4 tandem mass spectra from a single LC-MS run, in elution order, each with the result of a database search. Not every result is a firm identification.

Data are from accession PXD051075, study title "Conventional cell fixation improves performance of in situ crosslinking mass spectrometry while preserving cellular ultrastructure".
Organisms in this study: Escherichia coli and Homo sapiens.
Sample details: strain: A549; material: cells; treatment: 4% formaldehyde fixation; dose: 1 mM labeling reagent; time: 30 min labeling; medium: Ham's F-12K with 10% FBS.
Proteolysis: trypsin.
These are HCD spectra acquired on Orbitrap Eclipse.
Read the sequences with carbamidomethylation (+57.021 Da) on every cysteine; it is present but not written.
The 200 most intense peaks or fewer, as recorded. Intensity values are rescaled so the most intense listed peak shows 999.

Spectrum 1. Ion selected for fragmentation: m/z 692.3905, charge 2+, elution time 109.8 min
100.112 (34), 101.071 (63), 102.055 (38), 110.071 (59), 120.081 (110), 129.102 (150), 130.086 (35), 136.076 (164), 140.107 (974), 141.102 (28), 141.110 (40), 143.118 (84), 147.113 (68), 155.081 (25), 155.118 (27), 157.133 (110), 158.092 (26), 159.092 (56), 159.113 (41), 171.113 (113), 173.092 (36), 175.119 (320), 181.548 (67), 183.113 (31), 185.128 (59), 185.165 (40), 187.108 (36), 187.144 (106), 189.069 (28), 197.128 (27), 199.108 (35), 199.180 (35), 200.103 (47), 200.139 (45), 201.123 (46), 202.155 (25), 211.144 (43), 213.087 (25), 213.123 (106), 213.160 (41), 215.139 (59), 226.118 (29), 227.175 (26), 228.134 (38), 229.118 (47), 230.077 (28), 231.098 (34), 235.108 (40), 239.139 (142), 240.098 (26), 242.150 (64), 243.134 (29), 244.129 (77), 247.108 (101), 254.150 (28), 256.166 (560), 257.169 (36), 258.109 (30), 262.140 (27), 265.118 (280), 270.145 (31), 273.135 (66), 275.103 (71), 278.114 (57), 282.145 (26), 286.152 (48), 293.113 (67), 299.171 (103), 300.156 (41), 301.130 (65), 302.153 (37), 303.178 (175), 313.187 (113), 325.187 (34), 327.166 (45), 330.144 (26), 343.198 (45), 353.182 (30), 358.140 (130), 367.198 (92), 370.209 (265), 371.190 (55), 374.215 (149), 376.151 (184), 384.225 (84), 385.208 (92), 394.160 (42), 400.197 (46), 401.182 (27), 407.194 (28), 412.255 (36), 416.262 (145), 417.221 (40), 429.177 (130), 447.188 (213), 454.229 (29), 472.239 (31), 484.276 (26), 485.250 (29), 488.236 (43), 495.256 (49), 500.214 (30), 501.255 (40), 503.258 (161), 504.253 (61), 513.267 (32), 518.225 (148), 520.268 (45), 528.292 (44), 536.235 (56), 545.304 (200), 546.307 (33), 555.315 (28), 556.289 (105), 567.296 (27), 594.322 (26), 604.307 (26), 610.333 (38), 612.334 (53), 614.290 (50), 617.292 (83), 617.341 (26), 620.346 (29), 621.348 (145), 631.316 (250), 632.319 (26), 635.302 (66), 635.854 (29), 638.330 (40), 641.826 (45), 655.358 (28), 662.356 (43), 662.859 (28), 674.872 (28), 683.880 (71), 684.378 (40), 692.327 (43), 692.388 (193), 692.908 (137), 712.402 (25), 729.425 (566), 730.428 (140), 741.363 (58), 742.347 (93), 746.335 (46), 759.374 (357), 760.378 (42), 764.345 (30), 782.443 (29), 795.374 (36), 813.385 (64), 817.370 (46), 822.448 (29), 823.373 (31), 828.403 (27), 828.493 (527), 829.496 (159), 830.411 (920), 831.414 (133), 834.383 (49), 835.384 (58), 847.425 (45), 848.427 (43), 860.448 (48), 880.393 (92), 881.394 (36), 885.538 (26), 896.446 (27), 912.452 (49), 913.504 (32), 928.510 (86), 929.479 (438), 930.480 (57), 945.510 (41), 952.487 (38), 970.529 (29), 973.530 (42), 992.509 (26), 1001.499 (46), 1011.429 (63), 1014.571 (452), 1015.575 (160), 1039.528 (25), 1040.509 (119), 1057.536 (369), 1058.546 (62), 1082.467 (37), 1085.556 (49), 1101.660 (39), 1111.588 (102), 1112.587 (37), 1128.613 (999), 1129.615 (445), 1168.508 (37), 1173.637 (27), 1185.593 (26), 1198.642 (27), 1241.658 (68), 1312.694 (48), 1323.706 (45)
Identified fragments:
1128.61	y8
729.43	y5
256.17	b2
828.49	y6
1014.57	y7
1129.62	y8 M+1
175.12	y1
370.21	b3
545.30	y4
692.39	parent 2+
303.18	y2
1015.58	y7 M+1
829.50	y6 M+1
416.26	y3
239.14	b2-NH3
730.43	y5 M+1
556.29	b4
1111.59	y8-NH3
683.88	parent-NH3 2+
101.07	Imm-Q
159.09	Imm-W
371.19	internal-ELQ
286.15	y2-NH3
400.20	internal-NWV
528.29	a4
684.38	parent-NH3 2+ M+1
638.33	b5-NH3
102.06	Imm-E
1112.59	y8-NH3 M+1
257.17	b2 M+1
546.31	y4 M+1
353.18	b3-NH3
485.25	internal-K(+56.03)NW
822.45	b6-NH3
655.36	b5
555.32	internal-K(+56.03)ELQ
158.09	y1-NH3
712.40	y5-NH3
Potential peptides: {"AK(+56.03)NWVK(+56.03)ELQR": 0.90}

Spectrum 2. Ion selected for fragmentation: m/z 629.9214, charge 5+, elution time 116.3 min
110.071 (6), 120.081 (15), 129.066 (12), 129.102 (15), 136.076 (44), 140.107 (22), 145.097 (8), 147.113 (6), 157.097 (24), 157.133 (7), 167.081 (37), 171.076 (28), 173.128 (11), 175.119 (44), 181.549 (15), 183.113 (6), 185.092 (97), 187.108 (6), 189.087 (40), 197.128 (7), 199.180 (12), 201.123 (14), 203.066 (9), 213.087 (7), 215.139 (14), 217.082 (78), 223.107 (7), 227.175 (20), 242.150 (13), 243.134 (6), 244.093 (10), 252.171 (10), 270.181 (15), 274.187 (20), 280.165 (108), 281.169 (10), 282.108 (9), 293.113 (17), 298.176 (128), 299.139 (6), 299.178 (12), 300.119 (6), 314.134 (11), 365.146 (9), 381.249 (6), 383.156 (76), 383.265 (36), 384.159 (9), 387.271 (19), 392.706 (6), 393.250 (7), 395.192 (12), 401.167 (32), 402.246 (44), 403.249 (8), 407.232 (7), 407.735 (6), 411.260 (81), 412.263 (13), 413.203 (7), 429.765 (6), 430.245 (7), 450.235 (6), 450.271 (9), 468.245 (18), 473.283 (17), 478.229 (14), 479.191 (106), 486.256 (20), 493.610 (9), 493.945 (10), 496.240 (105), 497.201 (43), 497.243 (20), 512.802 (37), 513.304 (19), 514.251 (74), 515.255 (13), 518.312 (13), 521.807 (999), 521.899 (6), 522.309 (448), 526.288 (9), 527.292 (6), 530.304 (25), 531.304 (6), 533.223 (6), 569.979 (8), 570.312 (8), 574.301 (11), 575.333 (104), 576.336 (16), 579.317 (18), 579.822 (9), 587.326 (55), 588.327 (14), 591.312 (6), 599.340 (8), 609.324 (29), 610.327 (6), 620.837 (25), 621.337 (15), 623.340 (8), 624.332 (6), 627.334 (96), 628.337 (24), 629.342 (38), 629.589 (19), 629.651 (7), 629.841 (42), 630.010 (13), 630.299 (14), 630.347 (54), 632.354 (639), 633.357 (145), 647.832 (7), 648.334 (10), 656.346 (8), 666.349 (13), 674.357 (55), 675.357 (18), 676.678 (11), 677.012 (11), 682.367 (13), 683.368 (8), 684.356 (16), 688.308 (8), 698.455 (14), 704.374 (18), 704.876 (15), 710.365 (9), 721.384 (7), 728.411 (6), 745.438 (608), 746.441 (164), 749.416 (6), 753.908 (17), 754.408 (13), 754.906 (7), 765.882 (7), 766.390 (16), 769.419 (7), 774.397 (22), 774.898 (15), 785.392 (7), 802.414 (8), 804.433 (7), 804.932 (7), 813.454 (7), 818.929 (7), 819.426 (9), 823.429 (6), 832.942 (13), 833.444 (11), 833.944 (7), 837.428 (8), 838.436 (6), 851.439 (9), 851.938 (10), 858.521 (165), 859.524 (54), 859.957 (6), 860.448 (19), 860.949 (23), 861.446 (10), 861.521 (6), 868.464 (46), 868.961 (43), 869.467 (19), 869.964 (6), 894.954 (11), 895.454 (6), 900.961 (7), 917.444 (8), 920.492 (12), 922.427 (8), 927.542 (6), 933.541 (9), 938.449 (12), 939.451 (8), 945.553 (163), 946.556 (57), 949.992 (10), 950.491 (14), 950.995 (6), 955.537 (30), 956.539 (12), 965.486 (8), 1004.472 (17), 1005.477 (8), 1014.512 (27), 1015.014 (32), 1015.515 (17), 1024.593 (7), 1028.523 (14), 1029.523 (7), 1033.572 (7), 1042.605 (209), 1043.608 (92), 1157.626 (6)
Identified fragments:
674.36	y8
587.33	y7
868.46	b15 2+
402.25	y4
136.08	Imm-Y
175.12	y1
868.96	b15 2+ M+1
1015.01	b17 2+ M+1
1014.51	b17 2+
530.30	y6
869.47	b15 2+ M+2
704.37	b11 2+
675.36	y8 M+1
473.28	y5
1004.47	y11
1015.52	b17 2+ M+2
753.91	b12 2+
704.88	b11 2+ M+1
950.49	b16 2+ M+1
588.33	y7 M+1
832.94	b14 2+
754.41	b12 2+ M+1
938.45	b7
833.44	b14 2+ M+1
677.01	b17 3+ M+1
676.68	b17 3+
648.33	b10 2+ M+1
949.99	b16 2+
688.31	b5
802.41	y9
656.35	y8-H2O
917.44	y10
403.25	y4 M+1
1005.48	y11 M+1
939.45	b7 M+1
754.91	b12 2+ M+2
804.43	b13 2+
804.93	b13 2+ M+1
647.83	b10 2+
785.39	y9-NH3
833.94	b14 2+ M+2
392.71	y9-H2O 2+
110.07	Imm-H
869.96	b15 2+ M+3
951.00	b16 2+ M+2
531.30	y6 M+1
Potential peptides: {"CLREEIHKDLLVTGAYEISDQSGGAGGLR isolated at M+1": 0.90}
Species: Homo sapiens

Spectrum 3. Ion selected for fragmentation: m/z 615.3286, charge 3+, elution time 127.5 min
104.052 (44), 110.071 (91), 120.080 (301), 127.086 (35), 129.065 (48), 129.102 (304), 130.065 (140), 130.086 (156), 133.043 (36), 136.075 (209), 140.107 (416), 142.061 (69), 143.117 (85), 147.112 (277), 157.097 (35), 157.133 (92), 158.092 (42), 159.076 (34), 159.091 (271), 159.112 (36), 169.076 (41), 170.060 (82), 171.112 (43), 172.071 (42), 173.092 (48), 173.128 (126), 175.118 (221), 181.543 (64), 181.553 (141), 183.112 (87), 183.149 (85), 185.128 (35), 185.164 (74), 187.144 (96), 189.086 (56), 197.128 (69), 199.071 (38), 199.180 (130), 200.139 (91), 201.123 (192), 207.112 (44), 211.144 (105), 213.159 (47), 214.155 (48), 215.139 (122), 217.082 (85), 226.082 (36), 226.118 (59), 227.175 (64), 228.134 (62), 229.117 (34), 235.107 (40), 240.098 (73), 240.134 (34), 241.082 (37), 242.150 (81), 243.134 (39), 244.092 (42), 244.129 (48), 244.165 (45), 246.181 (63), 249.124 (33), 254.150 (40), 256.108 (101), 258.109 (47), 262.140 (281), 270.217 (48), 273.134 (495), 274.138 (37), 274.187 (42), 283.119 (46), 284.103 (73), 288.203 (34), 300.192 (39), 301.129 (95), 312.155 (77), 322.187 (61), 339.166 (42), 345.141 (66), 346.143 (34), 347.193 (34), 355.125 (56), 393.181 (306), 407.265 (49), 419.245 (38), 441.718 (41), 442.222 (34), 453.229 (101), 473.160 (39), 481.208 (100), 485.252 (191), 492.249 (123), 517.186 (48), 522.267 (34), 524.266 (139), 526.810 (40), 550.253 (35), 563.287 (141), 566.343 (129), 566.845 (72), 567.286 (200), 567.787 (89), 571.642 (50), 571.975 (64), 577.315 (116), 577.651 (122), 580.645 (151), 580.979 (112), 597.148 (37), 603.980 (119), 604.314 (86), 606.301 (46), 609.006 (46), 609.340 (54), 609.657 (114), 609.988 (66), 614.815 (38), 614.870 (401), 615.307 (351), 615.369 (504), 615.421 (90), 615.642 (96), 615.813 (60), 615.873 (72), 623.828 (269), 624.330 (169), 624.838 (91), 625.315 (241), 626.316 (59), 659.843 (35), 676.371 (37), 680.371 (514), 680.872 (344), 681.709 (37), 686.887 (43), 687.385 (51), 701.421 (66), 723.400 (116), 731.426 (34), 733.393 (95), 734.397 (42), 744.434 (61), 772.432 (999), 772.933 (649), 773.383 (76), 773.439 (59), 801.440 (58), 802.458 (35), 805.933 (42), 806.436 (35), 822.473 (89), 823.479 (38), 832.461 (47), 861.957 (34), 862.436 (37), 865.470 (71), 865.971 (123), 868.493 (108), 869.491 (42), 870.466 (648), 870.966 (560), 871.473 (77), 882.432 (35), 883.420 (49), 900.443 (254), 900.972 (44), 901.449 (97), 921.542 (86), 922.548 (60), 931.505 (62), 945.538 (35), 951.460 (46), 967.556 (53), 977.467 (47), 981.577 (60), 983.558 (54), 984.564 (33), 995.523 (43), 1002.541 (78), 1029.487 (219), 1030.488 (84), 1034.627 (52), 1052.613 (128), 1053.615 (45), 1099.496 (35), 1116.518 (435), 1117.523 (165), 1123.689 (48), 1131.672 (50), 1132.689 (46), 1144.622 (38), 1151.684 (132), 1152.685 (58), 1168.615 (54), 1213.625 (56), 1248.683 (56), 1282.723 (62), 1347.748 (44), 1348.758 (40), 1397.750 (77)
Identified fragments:
772.43	y13 2+
772.93	y13 2+ M+1
680.37	y12 2+
273.13	a2
680.87	y12 2+ M+1
393.18	y3
129.10	y1-H2O
262.14	y2
147.11	y1
159.09	Imm-W
623.83	y11 2+
567.29	y10 2+
485.25	b3
624.33	y11 2+ M+1
130.09	y1-NH3
563.29	y5
492.25	y4
865.97	y14 2+ M+1
577.65	y14 3+ M+1
577.32	y14 3+
609.66	parent-NH3 3+
733.39	y7
301.13	b2
567.79	y10 2+ M+1
242.15	internal-GLA
284.10	b2-NH3
865.47	y14 2+
609.99	parent-NH3 3+ M+1
773.44	y13 2+ M+2
1168.62	b9
244.13	y2-H2O
977.47	y9
283.12	b2-H2O
104.05	Imm-M
734.40	y7 M+1
862.44	y8
676.37	y6
274.14	a2 M+1
346.14	internal-VMD
Potential peptides: {"NWK(+56.03)LIRDEGLAVMDK": 0.90}
Species: Homo sapiens

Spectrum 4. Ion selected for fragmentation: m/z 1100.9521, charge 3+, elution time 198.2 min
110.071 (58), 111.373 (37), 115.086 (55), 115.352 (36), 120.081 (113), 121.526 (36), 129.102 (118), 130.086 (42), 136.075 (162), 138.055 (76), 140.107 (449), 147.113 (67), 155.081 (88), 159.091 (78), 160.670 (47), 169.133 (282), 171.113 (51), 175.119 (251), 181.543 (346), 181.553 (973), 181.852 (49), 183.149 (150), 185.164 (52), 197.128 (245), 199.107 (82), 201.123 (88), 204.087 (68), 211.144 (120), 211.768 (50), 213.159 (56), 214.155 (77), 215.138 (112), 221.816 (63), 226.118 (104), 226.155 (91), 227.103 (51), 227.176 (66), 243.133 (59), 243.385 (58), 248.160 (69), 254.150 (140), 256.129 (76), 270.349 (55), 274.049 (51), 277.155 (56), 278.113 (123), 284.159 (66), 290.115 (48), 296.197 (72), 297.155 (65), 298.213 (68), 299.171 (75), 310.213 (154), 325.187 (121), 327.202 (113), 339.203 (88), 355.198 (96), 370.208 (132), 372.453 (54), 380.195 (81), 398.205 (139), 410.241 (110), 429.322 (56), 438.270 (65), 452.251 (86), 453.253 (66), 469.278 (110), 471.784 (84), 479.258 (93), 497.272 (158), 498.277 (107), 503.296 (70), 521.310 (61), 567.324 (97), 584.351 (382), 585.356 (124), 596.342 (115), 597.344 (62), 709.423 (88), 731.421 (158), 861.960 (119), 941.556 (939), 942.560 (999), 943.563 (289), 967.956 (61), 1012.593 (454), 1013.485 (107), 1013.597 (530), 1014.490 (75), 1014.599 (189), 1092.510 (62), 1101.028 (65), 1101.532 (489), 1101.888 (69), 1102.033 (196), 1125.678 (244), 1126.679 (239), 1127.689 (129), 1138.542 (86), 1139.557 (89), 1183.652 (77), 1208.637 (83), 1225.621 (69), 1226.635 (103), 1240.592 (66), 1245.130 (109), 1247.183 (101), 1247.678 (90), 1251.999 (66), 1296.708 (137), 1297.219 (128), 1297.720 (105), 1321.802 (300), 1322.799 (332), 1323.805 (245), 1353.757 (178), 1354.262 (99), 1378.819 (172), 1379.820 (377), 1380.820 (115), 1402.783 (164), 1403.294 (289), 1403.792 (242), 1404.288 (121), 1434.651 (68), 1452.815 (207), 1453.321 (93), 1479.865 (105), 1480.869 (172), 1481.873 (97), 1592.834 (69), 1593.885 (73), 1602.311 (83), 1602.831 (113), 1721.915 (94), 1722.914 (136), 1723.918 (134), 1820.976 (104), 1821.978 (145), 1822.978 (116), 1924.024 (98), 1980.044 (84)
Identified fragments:
942.56	y7 M+1
941.56	y7
1013.60	y8 M+1
1012.59	y8
584.35	y4
1322.80	y11 M+1
1321.80	y11
943.56	y7 M+2
1403.29	y24 2+ M+1
175.12	y1
1323.81	y11 M+2
1125.68	y9
1403.79	y24 2+ M+2
1126.68	y9 M+1
1014.60	y8 M+2
1378.82	y12
1480.87	y13 M+1
1402.78	y24 2+
731.42	y5
497.27	b6
310.21	internal-PVI
1821.98	b17
254.15	internal-GPV
398.21	b5
1296.71	y22 2+
1722.91	b16
1723.92	b16 M+1
370.21	a5
1127.69	y9 M+2
1297.22	y22 2+ M+1
585.36	y4 M+1
1404.29	y24 2+ M+3
861.96	b16 2+
1822.98	b17 M+1
596.34	b7
120.08	Imm-F
469.28	a6
410.24	internal-PQK(+56.03)
498.28	b6 M+1
1297.72	y22 2+ M+2
1479.87	y13
1247.18	y21 2+
567.32	y4-NH3
1481.87	y13 M+2
355.20	internal-VTGP
479.26	b6-H2O
1247.68	y21 2+ M+1
709.42	b8
1980.04	b19
380.20	b5-H2O
256.13	internal-TGP
296.20	internal-PVV
298.21	internal-VVV
597.34	b7 M+1
Potential peptides: {"SGGPVVVLVQ(+0.98)LEREEEVTGPVIAPLFPQK(+56.03)R": 0.70, "SGGPVVVLVQLEREEEVTGPVIAPLFPQK(+56.03)R isolated at M+1": 0.20}
Species: Homo sapiens